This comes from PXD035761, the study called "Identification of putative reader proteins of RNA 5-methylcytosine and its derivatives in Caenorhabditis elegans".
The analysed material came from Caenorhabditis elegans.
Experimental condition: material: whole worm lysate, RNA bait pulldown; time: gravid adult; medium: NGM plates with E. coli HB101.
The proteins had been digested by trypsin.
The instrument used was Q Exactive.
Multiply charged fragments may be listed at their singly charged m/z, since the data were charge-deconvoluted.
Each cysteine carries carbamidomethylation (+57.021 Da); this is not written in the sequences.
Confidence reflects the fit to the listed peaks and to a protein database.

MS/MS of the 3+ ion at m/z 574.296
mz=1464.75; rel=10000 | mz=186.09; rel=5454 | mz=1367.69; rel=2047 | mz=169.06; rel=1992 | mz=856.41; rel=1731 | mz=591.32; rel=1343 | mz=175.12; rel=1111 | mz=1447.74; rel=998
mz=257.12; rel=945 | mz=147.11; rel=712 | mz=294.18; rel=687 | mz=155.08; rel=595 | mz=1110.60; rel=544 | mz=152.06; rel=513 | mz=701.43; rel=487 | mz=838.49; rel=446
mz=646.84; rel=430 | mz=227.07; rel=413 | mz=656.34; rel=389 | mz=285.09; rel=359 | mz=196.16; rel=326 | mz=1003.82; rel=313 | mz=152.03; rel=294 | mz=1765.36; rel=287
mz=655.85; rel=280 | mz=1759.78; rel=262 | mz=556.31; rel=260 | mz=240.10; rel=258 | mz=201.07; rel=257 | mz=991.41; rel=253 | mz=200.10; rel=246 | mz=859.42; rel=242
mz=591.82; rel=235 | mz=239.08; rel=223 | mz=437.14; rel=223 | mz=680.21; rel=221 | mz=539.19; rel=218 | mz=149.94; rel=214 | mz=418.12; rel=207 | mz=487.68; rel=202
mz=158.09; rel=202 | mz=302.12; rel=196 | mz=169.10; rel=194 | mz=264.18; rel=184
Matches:
1. GQAPGEAGTNHNIIVSR	0.99
PTMs: none
Share of listed intensity explained: 74%
Backbone bonds with an ion: 8 of 16
Residues whose order the peaks leave open: G1-Q2, G5-E6, G8-N10, N12-S16
Explained peaks:
| m/z | ion |
|---|---|
| 155.08 | internal PG |
| 158.09 | a2 |
| 169.06 | b2-NH3 |
| 169.10 | internal AP |
| 175.12 | y1 |
| 186.09 | b2 |
| 200.10 | internal QA |
| 240.10 | b3-NH3 |
| 257.12 | b3 |
| 591.32 | y11++ |
| 646.84 | y12-H2O++ |
| 701.43 | y6 |
| 838.49 | y7 |
| 1110.60 | y10 |
| 1367.69 | y13 |
| 1447.74 | y14-NH3 |
| 1464.75 | y14 |